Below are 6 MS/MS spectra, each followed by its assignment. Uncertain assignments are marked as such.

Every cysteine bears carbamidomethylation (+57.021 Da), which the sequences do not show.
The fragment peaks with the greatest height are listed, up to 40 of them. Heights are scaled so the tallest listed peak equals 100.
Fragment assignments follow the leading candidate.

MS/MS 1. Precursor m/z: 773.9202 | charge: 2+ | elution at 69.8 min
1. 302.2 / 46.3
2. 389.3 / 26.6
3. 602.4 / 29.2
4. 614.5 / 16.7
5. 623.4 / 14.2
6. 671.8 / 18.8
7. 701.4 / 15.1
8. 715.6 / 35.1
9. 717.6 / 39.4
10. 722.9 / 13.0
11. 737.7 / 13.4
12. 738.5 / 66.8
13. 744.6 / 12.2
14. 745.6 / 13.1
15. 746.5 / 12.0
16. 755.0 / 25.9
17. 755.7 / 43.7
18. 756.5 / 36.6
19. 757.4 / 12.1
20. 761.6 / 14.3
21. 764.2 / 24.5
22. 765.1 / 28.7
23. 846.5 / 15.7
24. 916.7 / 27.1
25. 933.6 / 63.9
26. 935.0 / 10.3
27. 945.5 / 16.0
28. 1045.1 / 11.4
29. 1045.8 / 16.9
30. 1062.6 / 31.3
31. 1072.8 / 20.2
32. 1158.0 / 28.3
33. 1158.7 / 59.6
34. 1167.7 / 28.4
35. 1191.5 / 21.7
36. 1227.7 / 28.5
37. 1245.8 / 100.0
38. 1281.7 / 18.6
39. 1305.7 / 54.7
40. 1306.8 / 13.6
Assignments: 602.4 y5; 715.6 y6; 846.5 y7; 933.6 y8; 1062.6 y9; 1305.7 y11; 717.6 y12++; 614.5 b5; 701.4 b6; 945.5 b8; 765.1 prec-H2O++; 1306.8 y11 iso1
Best candidate: IKNEESMLSQVLR (0.99)
Chemical formula: C65H115N19O22S
Monoisotopic mass: 1545.8185 Da
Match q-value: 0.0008
Protein: ISWI chromatin-remodeling complex ATPase ISW1 (ISW1, P38144)
Location: 329-341
Order taken from the database: N3-E4, S9-R13

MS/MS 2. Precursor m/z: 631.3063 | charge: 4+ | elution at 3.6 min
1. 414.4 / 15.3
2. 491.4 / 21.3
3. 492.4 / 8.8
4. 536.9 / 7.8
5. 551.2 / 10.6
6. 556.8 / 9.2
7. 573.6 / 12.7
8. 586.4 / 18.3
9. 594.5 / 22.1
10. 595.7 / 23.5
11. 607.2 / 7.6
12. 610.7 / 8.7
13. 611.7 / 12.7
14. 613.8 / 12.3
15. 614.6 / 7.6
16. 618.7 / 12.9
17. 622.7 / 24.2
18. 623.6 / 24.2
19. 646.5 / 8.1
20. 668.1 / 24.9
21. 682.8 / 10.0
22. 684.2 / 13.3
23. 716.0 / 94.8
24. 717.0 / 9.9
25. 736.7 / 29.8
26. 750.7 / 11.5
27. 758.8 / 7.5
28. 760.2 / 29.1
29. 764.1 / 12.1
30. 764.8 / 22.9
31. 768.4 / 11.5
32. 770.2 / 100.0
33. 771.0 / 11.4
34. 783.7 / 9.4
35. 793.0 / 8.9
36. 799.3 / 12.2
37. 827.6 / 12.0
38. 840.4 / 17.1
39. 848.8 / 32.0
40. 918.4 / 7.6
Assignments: 827.6 y7; 414.4 y7++; 610.7 y10++; 668.1 y11++; 736.7 y12++; 536.9 y13+++; 770.2 y18+++; 716.0 b11++; 848.8 b13++
Best candidate: SKYHNHFHHNQQHPQQPMVK (0.90)
Chemical formula: C111H160N38O29S
Monoisotopic mass: 2521.1934 Da
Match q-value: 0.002
Protein: RNA-binding protein SRO9 (SRO9, P25567)
Location: 228-247
Order taken from the database: S1-K2, Y3-F7, Q12-H13, P14-K20

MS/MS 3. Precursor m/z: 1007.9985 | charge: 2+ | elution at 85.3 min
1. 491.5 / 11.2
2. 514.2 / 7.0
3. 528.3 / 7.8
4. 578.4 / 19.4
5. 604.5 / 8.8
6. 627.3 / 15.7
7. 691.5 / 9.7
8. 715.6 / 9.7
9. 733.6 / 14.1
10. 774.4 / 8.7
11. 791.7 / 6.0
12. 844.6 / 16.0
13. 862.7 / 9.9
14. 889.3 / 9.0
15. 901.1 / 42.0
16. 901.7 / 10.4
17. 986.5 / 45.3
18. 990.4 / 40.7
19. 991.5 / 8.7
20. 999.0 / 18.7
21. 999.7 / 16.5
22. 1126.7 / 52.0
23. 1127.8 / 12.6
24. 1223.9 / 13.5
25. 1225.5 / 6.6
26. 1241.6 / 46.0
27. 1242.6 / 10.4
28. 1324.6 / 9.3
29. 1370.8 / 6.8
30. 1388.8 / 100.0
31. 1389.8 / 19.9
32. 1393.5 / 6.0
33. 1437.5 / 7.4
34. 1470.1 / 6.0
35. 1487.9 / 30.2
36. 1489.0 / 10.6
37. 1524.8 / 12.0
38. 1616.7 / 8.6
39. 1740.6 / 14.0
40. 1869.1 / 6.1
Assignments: 491.5 y4; 604.5 y5; 733.6 y6; 862.7 y7; 1126.7 y9; 1241.6 y10; 1388.8 y11; 1487.9 y12; 1616.7 y13; 901.1 y15++; 528.3 b5; 627.3 b6; 774.4 b7; 889.3 b8; 990.4 b9; 1524.8 b13; 1869.1 b16; 715.6 y6-H2O; 1370.8 y11-H2O; 1393.5 b12-H2O; 844.6 y7-H2O or y14++; 999.0 prec-H2O++; 991.5 b9 iso1; 1127.8 y9 iso1; 1242.6 y10 iso1; 1389.8 y11 iso1; 1489.0 y12 iso1
Best candidate: VDIAEVFDTYEEITDKK (0.99)
Chemical formula: C90H139N19O33
Monoisotopic mass: 2013.9783 Da
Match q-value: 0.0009
Protein: rRNA biogenesis protein RRP5 (RRP5, Q05022)
Location: 922-938
Order taken from the database: V1-D2, I3-A4, T14-K16

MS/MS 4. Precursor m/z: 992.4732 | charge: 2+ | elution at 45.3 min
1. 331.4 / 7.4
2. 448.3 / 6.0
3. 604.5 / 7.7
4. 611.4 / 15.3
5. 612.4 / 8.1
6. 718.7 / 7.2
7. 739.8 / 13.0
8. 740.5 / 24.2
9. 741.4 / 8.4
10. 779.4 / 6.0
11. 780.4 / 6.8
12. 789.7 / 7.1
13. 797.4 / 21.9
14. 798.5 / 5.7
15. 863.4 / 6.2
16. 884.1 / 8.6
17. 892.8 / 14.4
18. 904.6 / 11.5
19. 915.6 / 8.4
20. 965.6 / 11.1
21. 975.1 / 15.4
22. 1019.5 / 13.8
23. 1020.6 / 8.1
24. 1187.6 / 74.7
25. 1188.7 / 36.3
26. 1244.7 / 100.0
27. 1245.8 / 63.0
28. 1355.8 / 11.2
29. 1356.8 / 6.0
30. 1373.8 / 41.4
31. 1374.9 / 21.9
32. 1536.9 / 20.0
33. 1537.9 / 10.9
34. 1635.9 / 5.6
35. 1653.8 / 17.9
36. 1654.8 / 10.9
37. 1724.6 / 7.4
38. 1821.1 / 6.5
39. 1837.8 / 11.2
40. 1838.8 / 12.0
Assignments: 965.6 y9; 1019.5 b10; 1837.8 b18; 915.6 b9-NH3; 1635.9 b16-NH3; 448.3 a4; 904.6 a9; 1020.6 b10 iso1; 1838.8 b18 iso1
Best candidate: YLAQPSGNTSSSALM[Oxidation]QGQK (0.60); else something else (0.40)

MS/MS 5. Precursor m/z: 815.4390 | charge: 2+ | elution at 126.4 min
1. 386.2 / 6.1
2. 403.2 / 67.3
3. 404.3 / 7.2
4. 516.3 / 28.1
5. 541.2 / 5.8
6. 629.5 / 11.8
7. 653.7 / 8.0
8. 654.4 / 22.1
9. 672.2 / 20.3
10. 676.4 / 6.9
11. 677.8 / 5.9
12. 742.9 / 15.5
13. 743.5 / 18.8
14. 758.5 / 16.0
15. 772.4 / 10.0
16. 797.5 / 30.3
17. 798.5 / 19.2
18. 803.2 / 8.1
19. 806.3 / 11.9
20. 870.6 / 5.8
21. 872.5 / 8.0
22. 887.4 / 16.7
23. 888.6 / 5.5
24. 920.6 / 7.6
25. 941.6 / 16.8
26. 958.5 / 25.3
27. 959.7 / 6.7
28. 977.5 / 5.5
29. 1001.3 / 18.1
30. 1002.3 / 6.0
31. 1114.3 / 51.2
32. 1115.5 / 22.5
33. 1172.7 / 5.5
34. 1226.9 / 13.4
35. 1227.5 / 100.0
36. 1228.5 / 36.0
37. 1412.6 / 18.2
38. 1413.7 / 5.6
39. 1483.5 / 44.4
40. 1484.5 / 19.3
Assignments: 758.5 y6; 958.5 y8; 1114.3 y9; 516.3 b4; 672.2 b5; 872.5 b7; 1483.5 b12; 386.2 y3-H2O; 941.6 y8-NH3; 654.4 b5-H2O; 806.3 prec-H2O++; 959.7 y8 iso1; 1115.5 y9 iso1; 1484.5 b12 iso1
Best candidate: EEEQRLSKLLEQK (0.85); else something else (0.15)
Chemical formula: C69H120N20O25
Monoisotopic mass: 1628.8733 Da
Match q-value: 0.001
Protein: Nuclear segregation protein BFR1 (BFR1, P38934)
Location: 254-266
Order taken from the database: E1-Q4, L6-S7, K8-Q12

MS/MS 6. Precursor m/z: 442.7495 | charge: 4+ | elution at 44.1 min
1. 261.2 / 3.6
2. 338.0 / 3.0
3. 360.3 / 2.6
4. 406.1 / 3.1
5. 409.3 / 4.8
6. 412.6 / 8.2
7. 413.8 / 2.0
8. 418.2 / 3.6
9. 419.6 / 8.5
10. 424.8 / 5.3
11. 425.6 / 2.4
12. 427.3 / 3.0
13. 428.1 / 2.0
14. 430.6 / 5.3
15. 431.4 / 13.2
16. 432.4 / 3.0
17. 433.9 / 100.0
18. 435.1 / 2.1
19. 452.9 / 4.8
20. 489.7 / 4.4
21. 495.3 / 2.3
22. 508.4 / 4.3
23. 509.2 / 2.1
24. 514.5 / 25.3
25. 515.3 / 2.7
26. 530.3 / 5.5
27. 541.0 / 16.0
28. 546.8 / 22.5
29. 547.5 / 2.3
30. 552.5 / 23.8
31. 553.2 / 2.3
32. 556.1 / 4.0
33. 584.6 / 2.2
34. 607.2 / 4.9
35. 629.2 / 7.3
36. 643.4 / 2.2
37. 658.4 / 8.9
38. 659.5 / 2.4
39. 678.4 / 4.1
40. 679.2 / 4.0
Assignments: -
Best candidate: unknown

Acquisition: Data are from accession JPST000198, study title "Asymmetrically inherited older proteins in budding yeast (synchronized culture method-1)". Species of origin: Saccharomyces cerevisiae. Peptides were produced with trypsin as the protease. Instrument used: LTQ Orbitrap. MS2 resolution: low (0.5 m/z tolerance).